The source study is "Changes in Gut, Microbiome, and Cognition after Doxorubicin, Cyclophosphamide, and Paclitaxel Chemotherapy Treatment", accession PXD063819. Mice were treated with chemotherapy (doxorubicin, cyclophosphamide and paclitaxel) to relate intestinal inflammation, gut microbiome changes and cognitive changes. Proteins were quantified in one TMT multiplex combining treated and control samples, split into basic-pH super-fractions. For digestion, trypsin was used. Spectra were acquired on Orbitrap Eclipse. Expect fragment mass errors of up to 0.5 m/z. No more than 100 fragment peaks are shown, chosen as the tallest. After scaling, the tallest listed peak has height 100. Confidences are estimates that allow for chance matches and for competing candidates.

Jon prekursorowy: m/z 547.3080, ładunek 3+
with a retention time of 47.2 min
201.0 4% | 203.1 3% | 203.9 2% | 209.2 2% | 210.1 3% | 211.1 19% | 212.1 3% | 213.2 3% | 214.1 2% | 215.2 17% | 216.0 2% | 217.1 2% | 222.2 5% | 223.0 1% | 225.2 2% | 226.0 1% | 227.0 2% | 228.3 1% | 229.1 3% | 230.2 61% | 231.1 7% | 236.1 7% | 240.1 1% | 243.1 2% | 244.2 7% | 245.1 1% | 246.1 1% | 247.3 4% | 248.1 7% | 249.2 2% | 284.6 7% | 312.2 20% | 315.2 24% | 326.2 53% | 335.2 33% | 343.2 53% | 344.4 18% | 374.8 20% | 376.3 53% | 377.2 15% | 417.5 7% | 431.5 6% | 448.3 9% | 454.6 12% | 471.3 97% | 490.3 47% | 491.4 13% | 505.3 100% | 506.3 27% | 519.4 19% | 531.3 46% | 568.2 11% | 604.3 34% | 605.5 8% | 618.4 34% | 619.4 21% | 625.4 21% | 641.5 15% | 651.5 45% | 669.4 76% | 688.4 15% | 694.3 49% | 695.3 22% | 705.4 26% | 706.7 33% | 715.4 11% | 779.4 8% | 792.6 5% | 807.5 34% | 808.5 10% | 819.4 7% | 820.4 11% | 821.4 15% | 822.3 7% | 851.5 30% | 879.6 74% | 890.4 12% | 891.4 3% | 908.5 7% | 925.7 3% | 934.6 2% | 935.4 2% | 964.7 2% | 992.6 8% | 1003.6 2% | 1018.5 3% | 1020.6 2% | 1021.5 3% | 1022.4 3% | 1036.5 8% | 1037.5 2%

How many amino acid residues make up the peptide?
A total of 9 residues.

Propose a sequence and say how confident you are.
[TMT6plex]-WDYLTQVEK[TMT6plex]
Reliability: probable
Other possibilities: [TMT6plex]-SSTINTIM[Oxidation]GNK[TMT6plex] (outside chance)

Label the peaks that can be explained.
376.3: y1+
377.2: y1+ isotope
417.5: y5++
454.6: b5++
505.3: y2+
506.3: y2+ isotope
531.3: b2+
568.2: b7++
604.3: y3+
605.5: y3+ isotope
694.3: b3+
695.3: b3+ isotope
715.4: y4-NH3+
807.5: b4+
808.5: b4+ isotope
890.4: b5-H2O+
891.4: b5-H2O+ isotope
908.5: b5+
1018.5: b6-H2O+
1036.5: b6+
1037.5: b6+ isotope

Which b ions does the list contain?
b2, b3, b4, b5, b6 and b7.

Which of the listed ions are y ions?
y1, y2, y3 and y5.

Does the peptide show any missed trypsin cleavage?
Zero missed sites.

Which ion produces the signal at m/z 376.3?
m/z 376.3 is assigned as y1+, that is, the last residue (K), charge 1+.